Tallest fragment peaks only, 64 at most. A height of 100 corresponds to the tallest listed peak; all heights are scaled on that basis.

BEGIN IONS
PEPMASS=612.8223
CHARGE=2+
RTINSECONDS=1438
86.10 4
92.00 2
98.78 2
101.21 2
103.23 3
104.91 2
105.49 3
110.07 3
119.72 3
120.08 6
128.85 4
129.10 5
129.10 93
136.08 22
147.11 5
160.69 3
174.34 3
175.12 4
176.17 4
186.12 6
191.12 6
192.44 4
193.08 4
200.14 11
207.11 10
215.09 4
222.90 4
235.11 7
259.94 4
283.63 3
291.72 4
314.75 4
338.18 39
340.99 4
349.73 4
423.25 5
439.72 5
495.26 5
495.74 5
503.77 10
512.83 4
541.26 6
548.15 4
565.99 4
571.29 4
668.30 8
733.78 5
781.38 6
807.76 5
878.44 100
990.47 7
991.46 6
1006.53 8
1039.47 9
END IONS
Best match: FAKPINTDYR
Chance of being right: 0.99
PTMs: none; Formula: C56H85N15O16; Calculated mass: 1223.6299 Da; Mass error: +0.1 ppm; Neutral mass: 1223.630 Da
Matched peaks:
- 878.44: y7
- 338.18: y2
- 136.08: imm. Y
- 200.14: int AK
- 503.77: y8(2+)
- 1006.53: y8
- 668.30: y5
- 541.26: int PINTD
- 120.08: imm. F
- 781.38: y6
- 191.12: a2
- 439.72: y7(2+)
- 495.26: y8-NH3(2+)
- 175.12: y1
- 86.10: imm. L/I

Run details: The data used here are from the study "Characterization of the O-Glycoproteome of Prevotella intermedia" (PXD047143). The sample was sourced from Prevotella intermedia ATCC 25611 = DSM 20706. Recorded for this sample: strain: ATCC 25611. The protease used was trypsin. Analysis was carried out on Orbitrap Fusion Lumos.